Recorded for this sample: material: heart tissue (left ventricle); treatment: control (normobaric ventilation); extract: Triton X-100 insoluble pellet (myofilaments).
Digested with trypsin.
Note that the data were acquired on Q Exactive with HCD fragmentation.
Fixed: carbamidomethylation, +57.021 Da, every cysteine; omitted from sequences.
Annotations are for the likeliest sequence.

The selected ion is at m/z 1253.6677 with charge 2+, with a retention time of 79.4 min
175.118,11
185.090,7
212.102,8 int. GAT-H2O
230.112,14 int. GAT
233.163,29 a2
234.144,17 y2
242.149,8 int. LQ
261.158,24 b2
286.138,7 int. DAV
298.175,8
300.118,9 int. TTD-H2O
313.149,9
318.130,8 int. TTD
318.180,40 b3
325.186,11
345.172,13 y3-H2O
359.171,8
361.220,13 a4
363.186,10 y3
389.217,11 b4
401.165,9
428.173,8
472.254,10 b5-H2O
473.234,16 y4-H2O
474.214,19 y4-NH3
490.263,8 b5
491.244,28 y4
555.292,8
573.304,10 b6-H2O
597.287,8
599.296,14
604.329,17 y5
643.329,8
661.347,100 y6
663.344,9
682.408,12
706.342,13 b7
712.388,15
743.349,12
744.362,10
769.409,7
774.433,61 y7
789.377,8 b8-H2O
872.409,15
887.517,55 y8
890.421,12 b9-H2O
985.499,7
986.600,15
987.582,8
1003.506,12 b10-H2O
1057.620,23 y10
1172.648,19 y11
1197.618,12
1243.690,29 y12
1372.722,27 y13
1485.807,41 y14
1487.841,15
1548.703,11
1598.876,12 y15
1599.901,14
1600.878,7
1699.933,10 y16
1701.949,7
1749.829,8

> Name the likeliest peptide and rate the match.
FLGATTDTTILEADAVLLGLQESK
How sure: confident

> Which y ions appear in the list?
y2, y3, y4, y5, y6, y7, y8, y10, y11, y12, y13, y14, y15 and y16.

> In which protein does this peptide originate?
Mitochondrial ribosomal protein S28 (MRPS28, A0A8D1PXT0), residues 154 to 177 (other genes whose proteins hold it: 2).

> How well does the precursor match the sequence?
Calculated m/z 1253.6680 implies an error of -0.2 ppm.

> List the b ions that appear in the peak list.
b2, b3, b4, b5 and b7.